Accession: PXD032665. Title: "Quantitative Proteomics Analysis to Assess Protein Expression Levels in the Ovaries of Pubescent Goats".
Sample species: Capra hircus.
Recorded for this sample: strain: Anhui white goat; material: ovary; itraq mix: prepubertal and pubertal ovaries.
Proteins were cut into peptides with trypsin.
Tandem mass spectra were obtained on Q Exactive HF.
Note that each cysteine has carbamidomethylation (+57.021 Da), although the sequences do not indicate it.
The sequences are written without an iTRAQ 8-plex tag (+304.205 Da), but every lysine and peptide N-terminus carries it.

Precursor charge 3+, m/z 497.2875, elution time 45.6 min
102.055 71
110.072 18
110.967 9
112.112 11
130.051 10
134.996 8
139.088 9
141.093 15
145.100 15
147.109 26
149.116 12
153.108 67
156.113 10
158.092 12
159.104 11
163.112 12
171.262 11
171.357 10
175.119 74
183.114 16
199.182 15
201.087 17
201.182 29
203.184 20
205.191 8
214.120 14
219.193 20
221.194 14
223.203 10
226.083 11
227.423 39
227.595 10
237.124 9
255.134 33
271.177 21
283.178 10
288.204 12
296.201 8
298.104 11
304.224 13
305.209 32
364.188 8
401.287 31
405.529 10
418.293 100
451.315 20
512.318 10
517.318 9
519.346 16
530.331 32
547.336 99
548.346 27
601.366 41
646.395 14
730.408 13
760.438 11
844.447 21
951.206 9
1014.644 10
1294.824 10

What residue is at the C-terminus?
R, arginine.

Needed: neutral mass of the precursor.
The expression (m/z − 1.00728) × 3 evaluates to 1488.841 Da.

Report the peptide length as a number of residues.
10 residues long.

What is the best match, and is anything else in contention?
LEVNEAELLR
Match confidence: 99%

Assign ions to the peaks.
* 175.119 = y1 +R
* 288.204 = y2 +L
* 401.287 = y3 +L
* 530.331 = y4 +E
* 601.366 = y5 +A
* 730.408 = y6 +E
* 844.447 = y7 +N
* 418.293 = b1 +L
* 547.336 = b2 +E
* 760.438 = b4 +VN
* 158.092 = y1-NH3
* 271.177 = y2-NH3
* 512.318 = y4-H2O
* 519.346 = a2
* 102.055 = Imm-E
* 305.209 = whole tag